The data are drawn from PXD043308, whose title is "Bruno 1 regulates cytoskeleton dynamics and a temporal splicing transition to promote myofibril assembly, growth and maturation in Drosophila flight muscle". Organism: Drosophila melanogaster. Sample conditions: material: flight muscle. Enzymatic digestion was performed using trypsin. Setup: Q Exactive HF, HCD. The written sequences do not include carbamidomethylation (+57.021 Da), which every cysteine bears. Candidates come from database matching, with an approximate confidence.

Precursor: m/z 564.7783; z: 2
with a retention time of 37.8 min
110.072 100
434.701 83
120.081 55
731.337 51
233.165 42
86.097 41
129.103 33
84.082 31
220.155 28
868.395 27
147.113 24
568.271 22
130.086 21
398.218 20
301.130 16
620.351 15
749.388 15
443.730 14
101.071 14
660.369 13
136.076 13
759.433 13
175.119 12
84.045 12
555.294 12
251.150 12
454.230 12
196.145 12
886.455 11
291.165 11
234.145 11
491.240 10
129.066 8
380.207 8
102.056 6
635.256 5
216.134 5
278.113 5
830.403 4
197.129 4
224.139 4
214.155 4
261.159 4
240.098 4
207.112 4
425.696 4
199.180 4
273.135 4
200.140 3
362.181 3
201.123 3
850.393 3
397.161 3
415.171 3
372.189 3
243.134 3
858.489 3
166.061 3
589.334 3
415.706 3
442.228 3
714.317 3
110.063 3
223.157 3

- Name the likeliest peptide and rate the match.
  {"FLHYNYGSK": 0.99}

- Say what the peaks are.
  imm H = 110.072, y7 2+ = 434.701, imm F = 120.081, y6 = 731.337, a2 = 233.165, imm L/I = 86.097, y1-H2O = 129.103, imm K-NH3 = 84.082, y7 = 868.395, y1 = 147.113, y5 = 568.271, y1-NH3 = 130.086, b3 = 398.218, internal HY = 301.130, imm Y = 136.076, internal LH = 251.150, y4 = 454.230, y3 = 291.165, y2 = 234.145, y8 2+ = 491.240, b3-H2O = 380.207, y2-H2O = 216.134, internal YN = 278.113, b2 = 261.159, y7-H2O 2+ = 425.696, internal HY-CO = 273.135, internal HYN = 415.171, y6-NH3 = 714.317, internal LH-CO = 223.157

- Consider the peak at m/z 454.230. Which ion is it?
  You are looking at y4 at m/z 454.230, which corresponds to the last 4 residues (YGSK), charge 1+.